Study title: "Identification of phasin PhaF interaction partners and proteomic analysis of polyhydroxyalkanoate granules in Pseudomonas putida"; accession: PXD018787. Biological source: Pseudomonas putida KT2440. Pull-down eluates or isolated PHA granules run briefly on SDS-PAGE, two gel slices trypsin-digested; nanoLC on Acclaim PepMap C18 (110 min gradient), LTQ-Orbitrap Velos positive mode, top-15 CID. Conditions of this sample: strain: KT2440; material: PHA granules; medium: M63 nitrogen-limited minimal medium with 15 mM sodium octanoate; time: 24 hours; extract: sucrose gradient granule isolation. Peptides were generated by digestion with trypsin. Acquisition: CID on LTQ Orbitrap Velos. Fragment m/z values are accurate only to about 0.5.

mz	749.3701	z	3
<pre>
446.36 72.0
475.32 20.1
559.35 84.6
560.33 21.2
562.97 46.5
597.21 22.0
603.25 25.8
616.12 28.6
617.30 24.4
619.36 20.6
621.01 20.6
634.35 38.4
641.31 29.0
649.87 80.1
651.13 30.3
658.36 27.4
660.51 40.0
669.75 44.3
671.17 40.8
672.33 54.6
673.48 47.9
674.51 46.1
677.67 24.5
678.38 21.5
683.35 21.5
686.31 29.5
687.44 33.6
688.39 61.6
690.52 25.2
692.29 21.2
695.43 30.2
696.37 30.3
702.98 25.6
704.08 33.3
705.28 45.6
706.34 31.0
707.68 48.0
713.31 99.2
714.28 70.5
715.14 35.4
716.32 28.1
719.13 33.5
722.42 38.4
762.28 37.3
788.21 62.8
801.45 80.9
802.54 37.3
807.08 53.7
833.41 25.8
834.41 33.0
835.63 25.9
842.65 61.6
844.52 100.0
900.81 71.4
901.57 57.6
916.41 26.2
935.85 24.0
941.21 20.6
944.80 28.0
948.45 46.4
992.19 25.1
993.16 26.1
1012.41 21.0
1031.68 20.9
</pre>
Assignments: [(446.36, "y4"), (559.35, "y5 +I"), (672.33, "y6 +L"), (801.45, "y7 +E"), (649.87, "y11^2"), (707.68, "y12^2 +D"), (807.08, "y14^2 +QA"), (842.65, "y15^2 +A"), (916.41, "y16^2 +F"), (634.35, "b6"), (762.28, "b7 +Q"), (833.41, "b8 +A"), (948.45, "b9 +D"), (788.21, "b14^2"), (844.52, "b15^2 +L"), (944.80, "b17^2 +IS"), (992.19, "b18-H2O^2"), (900.81, "y8 or b16^2"), (560.33, "y5 isotope"), (802.54, "y7 isotope")]
Ranked matches:
#1 TDQAFAQADPDWVELISLAR [secure, 99%]
Chemical formula: C100H152N26O33
Theoretical neutral mass: 2245.1015 Da
Error: -5.8 ppm
Backbone bonds with an ion: 11 of 19